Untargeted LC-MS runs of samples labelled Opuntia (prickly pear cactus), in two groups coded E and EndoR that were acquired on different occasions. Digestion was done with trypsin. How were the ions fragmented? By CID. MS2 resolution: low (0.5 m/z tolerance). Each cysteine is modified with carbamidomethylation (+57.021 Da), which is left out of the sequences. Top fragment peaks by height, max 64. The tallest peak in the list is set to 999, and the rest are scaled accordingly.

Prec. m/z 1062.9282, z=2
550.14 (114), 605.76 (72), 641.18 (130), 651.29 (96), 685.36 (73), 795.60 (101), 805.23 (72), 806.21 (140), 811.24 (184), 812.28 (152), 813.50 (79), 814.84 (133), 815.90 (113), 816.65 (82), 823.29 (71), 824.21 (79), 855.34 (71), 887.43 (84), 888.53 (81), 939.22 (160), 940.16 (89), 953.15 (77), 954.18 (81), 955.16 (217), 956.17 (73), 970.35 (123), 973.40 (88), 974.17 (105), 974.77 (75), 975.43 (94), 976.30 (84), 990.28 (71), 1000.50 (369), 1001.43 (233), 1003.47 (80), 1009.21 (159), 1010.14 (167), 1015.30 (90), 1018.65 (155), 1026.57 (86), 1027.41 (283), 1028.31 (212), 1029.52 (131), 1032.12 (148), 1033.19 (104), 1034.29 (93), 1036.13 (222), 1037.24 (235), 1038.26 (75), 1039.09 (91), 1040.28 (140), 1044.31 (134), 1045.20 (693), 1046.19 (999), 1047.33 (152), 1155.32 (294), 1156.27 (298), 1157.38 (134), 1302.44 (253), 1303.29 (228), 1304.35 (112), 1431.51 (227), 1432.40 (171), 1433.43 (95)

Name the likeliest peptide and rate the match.
SEYNSLEFSEQCTNCEK [confident, 99%]

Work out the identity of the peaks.
550.14: y4+, 651.29: y5+, 811.24: y6+, 939.22: y7+, 1155.32: y9+, 1302.44: y10+, 1431.51: y11+, 823.29: b7+, 970.35: b8+, 805.23: b7-H2O+, 806.21: b7-NH3+, 1040.28: b9-NH3+, 940.16: y7+ iso1, 1303.29: y10+ iso1, 1432.40: y11+ iso1

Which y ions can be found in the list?
y4, y5, y6, y7, y9, y10 and y11.

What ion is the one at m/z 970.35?
The ion observed at m/z 970.35 is b8+. It represents the first 8 residues (SEYNSLEF), charge 1+.